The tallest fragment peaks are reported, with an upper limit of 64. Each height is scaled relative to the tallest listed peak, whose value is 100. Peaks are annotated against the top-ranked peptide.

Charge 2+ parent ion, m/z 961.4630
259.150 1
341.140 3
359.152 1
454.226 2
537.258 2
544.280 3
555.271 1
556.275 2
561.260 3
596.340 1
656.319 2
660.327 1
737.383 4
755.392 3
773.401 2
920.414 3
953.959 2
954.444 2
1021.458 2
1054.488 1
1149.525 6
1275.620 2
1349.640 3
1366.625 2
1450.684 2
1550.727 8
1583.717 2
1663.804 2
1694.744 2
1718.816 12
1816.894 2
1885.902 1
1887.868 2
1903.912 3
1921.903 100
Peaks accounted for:
- b(3)-H2O, 341.140
- b(3), 359.152
- b(4)-H2O, 454.226
- b(5)-H2O, 555.271
- y(4), 561.260
- b(6)-H2O, 656.319
- y(5), 660.327
- b(7)-H2O, 755.392
- b(7), 773.401
- y(7), 920.414
- y(8), 1021.458
- y(9), 1149.525
- y(11), 1349.640
- y(12), 1450.684
- precursor, 1921.903
Top candidate: EQTLTTVQTEMVEQER (high)
Modifications: none; Molecular formula: C78H132N22O32S; Precursor mass error: +0.8 ppm; Matched intensity: 71%; Backbone bonds with an ion: 8 of 15; Neutral mass: 1920.911 Da; Residues the ladder does not order: E1-T3, T6-V7, E10-M11, E13-R16

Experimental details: The origin of the sample is Mus musculus. Sample conditions: material: sperm from caudal epididymis; time: 8 weeks old; multiplexed genotypes: Tmem232 knockout and wild type. Proteins were subjected to digestion with trypsin. Measured on timsTOF Pro. The peak lists were processed by MaxQuant, which moves fragments of known charge to their 1+ m/z.